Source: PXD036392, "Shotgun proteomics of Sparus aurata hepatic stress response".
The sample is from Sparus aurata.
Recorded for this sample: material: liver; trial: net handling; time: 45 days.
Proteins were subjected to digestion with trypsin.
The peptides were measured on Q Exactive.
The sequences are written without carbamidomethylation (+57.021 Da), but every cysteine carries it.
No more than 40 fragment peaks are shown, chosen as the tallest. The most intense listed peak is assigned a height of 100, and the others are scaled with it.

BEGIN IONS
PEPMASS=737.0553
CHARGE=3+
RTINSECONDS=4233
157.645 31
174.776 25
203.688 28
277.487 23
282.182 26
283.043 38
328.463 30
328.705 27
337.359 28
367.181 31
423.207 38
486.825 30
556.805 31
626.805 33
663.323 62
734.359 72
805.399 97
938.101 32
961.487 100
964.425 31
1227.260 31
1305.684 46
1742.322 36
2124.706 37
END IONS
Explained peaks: 663.323 is y5, 734.359 is y6, 805.399 is y7, 961.487 is y9, 1305.684 is b15
Suggested sequence: AGQTVLIHGASGGVGVAACQLSR (0.60)